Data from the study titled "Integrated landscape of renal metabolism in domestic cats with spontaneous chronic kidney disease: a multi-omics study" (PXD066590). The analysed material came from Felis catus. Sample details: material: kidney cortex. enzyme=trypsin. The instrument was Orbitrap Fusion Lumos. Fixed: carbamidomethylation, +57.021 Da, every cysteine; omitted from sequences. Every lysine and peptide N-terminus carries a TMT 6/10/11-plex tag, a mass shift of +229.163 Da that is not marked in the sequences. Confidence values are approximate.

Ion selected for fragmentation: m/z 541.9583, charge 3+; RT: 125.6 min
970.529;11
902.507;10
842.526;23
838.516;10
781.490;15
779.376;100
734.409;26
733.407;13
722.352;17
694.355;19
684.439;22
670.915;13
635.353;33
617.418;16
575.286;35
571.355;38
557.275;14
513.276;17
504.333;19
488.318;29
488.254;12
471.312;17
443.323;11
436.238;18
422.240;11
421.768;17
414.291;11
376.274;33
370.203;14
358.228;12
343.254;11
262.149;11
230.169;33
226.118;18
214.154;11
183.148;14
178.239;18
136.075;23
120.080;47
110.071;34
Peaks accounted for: b5 779.376, Imm-F 120.080, y5-CH4SO 571.355, b3 575.286, cleaved tag 230.169, y5 635.353, y4 488.318, y6-CH4SO 684.439, a4 694.355, b4 722.352, y7-CH4SO 781.490, b3-H2O 557.275, b2 488.254, y2 262.149, y8-CH4SO 838.516, y8 902.507
Proposed sequence: EESFGPIM[Oxidation]IISR (near certain)
Elemental formula: C69[13C]4H119N16[15N]O22S
Precursor mass error: -0.6 ppm
Matched intensity: 52%
Protein: 10-formyltetrahydrofolate dehydrogenase (ALDH1L1, A0ABI7XFW3)
Precursor neutral mass: 1622.853 Da